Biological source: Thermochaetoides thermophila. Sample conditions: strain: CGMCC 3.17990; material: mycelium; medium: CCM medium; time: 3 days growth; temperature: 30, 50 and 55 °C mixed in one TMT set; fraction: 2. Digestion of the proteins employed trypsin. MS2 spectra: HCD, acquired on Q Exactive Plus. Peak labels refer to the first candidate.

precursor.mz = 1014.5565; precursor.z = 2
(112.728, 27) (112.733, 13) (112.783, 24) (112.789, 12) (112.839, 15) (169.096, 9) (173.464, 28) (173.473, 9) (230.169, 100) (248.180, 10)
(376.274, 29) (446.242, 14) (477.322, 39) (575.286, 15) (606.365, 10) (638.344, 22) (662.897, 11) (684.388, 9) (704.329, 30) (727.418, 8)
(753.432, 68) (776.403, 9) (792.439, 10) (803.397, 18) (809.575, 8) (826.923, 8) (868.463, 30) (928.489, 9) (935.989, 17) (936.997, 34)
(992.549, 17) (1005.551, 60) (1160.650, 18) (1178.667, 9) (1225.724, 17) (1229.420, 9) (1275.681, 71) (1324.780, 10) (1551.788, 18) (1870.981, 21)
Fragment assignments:
* 376.274 = y1 +K[TMT6plex]
* 477.322 = y2 +T
* 606.365 = y3 +E
* 753.432 = y4 +F
* 868.463 = y5 +D
* 1225.724 = y6 +K[TMT6plex]
* 1324.780 = y7 +V
* 662.897 = y7^2+
* 727.418 = y8^2+ +E
* 446.242 = b2 +[TMT6plex]-SE
* 575.286 = b3 +E
* 704.329 = b4 +E
* 803.397 = b5 +V
* 1160.650 = b6 +K[TMT6plex]
* 1275.681 = b7 +D
* 638.344 = b7^2+
* 1551.788 = b9 +FE
* 776.403 = b9^2+
* 826.923 = b10^2+ +T
* 1005.551 = p-H2O^2+
* 230.169 = whole tag
Plausible peptides:
1. [TMT6plex]-SEEEVK[TMT6plex]DFETK[TMT6plex]	99%
Monoisotopic mass: 2027.1031 Da | Precursor mass error: -2.3 ppm | Intensity explained: 68% | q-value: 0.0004 | From protein: Translationally-controlled tumor protein homolog (CTHT_0070020, G0SHH3) | Protein positions: 105-115 | Taxon: Chaetomium thermophilum | Order not fixed by the main ion series: S1-E2